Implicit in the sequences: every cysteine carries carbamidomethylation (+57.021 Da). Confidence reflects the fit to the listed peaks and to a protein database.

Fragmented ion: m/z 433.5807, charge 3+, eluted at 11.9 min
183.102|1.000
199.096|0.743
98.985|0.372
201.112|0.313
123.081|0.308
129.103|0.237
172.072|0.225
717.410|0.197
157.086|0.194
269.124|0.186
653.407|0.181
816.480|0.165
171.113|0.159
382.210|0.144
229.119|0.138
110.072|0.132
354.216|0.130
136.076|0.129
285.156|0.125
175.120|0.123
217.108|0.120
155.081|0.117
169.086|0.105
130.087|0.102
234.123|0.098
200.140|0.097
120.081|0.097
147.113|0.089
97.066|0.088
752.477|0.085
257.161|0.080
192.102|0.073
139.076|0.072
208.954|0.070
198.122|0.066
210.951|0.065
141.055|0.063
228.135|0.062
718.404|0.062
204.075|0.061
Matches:
* TPGNIVAVRPM[+15.9949]K (prob. 0.90)
Mods: oxidation on M11; Calculated mass: 1297.7176 Da; Precursor mass error: +2.0 ppm; Share of listed intensity explained: 19%; Protein match: Cell shape-determining protein MreB (mreB, A0A0K2G8L5); Protein positions: 64-75; Organism: Nitrospira moscoviensis; Measured neutral mass: 1297.720 Da; Order not shown by the fragments: T1-I5, A7-M11
Marked peaks: 129.103 y1-H2O | 130.087 y1-NH3 | 147.113 y1 | 171.113 a2 | 228.135 a3 | 653.407 y6-CH4SO | 717.410 y6 | 752.477 y7-CH4SO | 816.480 y7

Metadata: Sample from Nitrospira moscoviensis. Sample conditions: strain: M-1; genome: NZ_CP011801.1; material: cells; medium: NOB mineral salts medium with nitrite; setting: membrane bioreactor, steady state; extract: membrane protein fraction (DDM solubilised). Cleavage enzyme: trypsin. Which instrument? Q Exactive.